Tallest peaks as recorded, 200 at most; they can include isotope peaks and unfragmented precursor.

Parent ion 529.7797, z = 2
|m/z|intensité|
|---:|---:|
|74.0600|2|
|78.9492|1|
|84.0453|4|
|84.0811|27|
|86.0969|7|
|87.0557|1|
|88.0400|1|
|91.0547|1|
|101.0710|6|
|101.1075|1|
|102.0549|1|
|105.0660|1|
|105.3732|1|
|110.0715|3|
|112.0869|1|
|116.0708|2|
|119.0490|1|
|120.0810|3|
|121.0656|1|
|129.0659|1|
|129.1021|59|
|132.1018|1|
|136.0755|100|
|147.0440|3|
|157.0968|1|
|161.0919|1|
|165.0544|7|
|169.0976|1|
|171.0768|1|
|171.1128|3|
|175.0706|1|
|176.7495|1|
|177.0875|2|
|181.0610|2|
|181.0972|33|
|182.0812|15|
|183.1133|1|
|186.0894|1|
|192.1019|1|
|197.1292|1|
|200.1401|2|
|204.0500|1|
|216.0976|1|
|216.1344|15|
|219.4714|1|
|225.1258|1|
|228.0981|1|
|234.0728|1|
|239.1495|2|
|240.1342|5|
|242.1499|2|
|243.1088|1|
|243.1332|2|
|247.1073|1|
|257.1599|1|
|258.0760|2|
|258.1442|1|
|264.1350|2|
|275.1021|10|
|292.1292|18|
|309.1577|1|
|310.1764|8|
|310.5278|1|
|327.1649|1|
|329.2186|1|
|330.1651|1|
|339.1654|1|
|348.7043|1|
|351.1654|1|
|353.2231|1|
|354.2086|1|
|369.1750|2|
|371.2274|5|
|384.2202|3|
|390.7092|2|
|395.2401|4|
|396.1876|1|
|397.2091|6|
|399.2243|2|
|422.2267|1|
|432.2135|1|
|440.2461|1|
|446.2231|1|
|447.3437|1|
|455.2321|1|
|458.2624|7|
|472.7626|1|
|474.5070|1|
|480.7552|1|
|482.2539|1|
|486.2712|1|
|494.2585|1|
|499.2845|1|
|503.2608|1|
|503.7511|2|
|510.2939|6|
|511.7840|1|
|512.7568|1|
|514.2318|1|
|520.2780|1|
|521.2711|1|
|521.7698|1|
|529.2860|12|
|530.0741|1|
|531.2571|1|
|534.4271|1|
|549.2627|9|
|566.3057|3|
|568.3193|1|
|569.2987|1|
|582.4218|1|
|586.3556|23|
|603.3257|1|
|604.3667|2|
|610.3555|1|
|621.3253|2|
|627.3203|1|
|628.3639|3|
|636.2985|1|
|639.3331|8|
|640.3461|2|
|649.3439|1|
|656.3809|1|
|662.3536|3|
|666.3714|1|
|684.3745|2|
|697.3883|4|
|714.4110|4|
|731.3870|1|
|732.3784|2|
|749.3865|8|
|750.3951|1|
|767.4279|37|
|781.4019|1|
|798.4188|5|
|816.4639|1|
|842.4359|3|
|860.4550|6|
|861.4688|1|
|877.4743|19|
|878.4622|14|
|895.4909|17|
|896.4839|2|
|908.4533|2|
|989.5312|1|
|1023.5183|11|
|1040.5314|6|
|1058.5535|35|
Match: YQKELSKY, probability 0.99
Monoisotopic mass: 1057.5444 Da; Precursor error: +0.4 ppm; Species: Homo sapiens; Order not shown by the fragments: none
Fragment matches: imm. E-18 84.0453; imm. K-17 84.0811; imm. L/I 86.0969; imm. Q 101.0710; imm. K 101.1075; imm. E 102.0549; imm. Y 136.0755; y1 182.0812; internal SK 216.1344; internal EL-18 225.1258; internal KE-18 240.1342; internal EL 243.1332; internal QK 257.1599; internal KE 258.1442; a2 264.1350; b2-17 275.1021; b2 292.1292; y2 310.1764; internal LSK 329.2186; internal ELS 330.1651; internal KEL 371.2274; y6(2+) 384.2202; y3 397.2091; internal KELS 458.2624; internal QKEL 499.2845; y4 510.2939; precursor-17(2+) 521.2711; precursor-17(2+) M+1 521.7698; b4 549.2627; y5-18 621.3253; y5 639.3331; b5 662.3536; b6-18 731.3870; b6 749.3865; b6 M+1 750.3951; y6 767.4279; b7-17 860.4550; b7 877.4743; y7-17 878.4622; y7 895.4909; precursor 1058.5535

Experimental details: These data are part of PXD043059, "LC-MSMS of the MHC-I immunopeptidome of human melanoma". Biological source: Homo sapiens. Sample preparation did not include digestion with a protease. The mass spectrometer was orbitrap.